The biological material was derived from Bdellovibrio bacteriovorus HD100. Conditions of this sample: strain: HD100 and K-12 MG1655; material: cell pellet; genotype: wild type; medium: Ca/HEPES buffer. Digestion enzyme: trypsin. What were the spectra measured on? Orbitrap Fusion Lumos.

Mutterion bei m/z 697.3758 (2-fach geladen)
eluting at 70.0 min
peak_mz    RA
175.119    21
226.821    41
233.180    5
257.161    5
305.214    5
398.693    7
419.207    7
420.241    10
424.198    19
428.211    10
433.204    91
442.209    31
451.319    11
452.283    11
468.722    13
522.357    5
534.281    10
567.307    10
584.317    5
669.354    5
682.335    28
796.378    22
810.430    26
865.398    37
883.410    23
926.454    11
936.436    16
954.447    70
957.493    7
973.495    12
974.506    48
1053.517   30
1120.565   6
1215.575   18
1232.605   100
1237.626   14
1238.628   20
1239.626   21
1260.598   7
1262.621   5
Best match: (+304.21)-DNYIYFVR (secure, 99%)
Mods: a TMTpro tag on the N-terminus
Chemical formula: C60[13C]7H97N13[15N]2O17
Monoisotopic mass: 1392.7362 Da
Matched intensity: 18%
Protein match: Uncharacterized protein (Bd2429, Q6MKG4)
Location: 1070-1077
Protein's organism: Bdellovibrio bacteriovorus
Stretches of unproven order: Y3-I4
Peaks accounted for:
| m/z | ion |
|---|---|
| 175.12 | y1 |
| 257.16 | y2-NH3 |
| 305.21 | whole tag |
| 420.24 | b1 |
| 534.28 | b2 |
| 584.32 | y4 |
| 669.35 | a3 |
| 810.43 | b4 |
| 973.50 | b5 |
| 974.51 | y7 |
| 1120.57 | b6 |